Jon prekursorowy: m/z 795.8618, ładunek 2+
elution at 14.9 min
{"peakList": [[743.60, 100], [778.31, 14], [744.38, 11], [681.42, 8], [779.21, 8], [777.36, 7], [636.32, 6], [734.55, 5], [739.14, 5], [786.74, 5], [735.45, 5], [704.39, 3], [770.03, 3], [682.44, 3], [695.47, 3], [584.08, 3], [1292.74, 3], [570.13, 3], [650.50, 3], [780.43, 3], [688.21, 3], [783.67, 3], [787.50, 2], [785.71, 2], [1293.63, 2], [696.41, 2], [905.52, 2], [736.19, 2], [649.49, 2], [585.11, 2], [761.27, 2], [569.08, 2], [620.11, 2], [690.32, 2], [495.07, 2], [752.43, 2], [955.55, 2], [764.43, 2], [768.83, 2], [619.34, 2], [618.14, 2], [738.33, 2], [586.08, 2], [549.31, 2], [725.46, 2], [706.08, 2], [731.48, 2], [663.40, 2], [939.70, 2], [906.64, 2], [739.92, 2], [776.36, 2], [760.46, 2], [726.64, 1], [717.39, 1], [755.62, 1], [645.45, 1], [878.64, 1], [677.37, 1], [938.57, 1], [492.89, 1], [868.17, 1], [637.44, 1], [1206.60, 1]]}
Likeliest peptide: NPSSGNEGLVSC[Carbamidomethyl]DVR (prob. 0.98)
Elemental formula: C62H103N21O26S
Monoisotopic mass: 1589.7104 Da
Share of listed intensity explained: 46%
Backbone bonds with an ion: 5 of 14
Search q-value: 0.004
Protein match: Hypothetical_protein_-_conserved (LINF_280021500, A0A6L0XJ87)
Position in protein: 176-190
Residues whose order the peaks leave open: P2-S3, S4-E7, L9-V10, S11-R15
Identified fragments:
b8	743.60
y13-H2O^2	681.42
y5	636.32
y14^2	739.14
y12	1292.74
y12 M+1	1293.63
y8	905.52
y8 M+1	906.64
y5 M+1	637.44

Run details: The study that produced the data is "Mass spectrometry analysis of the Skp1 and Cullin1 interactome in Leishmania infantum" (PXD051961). Taxonomy: Leishmania infantum. Sample conditions: material: promastigote cells; genotype: 3xmyc-mCherry::SKP1 tagged; treatment: anti-myc pull-down, bait SKP1; extract: anti-myc immunoprecipitate, on-bead tryptic digest. The enzyme used for digestion was trypsin. MS2 spectra: CID, acquired on LTQ Orbitrap Velos. Expect fragment mass errors of up to 0.5 m/z.